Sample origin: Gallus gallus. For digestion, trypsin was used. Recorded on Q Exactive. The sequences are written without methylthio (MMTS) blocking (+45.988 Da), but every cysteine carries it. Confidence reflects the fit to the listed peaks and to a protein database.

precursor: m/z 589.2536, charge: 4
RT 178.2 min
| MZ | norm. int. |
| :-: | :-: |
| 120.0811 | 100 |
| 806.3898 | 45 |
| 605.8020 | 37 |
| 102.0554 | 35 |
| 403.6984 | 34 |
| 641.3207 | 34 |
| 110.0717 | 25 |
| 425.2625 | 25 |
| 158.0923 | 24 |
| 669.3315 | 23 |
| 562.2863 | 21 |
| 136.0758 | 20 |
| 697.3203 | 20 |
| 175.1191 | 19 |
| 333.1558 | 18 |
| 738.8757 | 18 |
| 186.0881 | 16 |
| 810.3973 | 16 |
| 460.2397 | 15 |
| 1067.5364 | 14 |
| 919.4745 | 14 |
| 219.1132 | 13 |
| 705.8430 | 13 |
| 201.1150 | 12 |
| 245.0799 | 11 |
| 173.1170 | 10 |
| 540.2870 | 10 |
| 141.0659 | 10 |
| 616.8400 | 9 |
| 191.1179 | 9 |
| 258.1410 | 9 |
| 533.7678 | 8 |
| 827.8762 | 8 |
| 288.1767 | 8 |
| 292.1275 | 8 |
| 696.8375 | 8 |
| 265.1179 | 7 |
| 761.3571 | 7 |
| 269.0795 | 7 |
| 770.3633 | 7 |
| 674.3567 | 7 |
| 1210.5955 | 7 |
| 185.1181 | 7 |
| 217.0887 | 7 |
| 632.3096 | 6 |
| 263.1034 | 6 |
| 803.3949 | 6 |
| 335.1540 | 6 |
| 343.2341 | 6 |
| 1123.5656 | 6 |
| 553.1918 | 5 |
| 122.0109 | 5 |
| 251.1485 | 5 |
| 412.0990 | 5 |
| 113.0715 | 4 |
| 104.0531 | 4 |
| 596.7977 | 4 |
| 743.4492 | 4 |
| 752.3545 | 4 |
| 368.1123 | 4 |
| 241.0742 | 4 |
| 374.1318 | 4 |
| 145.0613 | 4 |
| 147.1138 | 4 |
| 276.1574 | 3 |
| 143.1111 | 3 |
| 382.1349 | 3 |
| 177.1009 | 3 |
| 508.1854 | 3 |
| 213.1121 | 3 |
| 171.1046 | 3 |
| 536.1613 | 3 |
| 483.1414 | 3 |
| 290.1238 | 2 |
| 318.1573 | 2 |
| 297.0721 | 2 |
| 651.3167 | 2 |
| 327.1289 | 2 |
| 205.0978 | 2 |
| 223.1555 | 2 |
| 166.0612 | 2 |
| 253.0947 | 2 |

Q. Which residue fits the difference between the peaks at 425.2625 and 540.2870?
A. A gap of 115.0245 fits aspartate (D), residue mass 115.0269.

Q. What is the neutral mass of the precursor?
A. 2352.985 Da, from (m/z − 1.00728) × 4.

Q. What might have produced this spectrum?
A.
1. NAFACFDEEASGFIHEDHLR [99%]

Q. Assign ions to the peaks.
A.
imm E	102.0554
imm H	110.0717
imm F	120.0811
internal SG	145.0613
a2	158.0923
y1	175.1191
internal GF-CO	177.1009
b2	186.0881
internal AF-CO	191.1179
internal GF	205.0978
internal AF	219.1132
internal IH-CO	223.1555
internal IH	251.1485
internal DH	253.0947
internal FD	263.1034
internal CF-CO	269.0795
internal SGF	292.1275
internal CF	297.0721
b3	333.1558
internal FAC	368.1123
internal HED	382.1349
y6++	403.6984
internal CFD	412.0990
y3	425.2625
y7++	460.2397
b5-NH3	536.1613
y4	540.2870
b5	553.1918
y9++	562.2863
y10-H2O++	596.7977
y10++	605.8020
y11-H2O++	632.3096
y11++	641.3207
y5-H2O	651.3167
y5	669.3315
y12-H2O++	696.8375
y12++	705.8430
y13-H2O++	761.3571
y13++	770.3633
y6	806.3898
y14++	827.8762
y7	919.4745
y9	1123.5656
y10	1210.5955

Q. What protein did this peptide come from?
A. Myosin regulatory light chain 2, smooth muscle major isoform (P02612), residues 105 to 124 (other genes whose proteins hold it: 1).

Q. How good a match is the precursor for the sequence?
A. The calculated m/z comes out at 589.2546, for an error of -1.7 ppm.

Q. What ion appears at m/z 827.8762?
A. m/z 827.8762 corresponds to y14++, i.e. the last 14 residues (DEEASGFIHEDHLR), charge 2+.

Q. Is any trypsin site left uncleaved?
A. Missed sites: 0.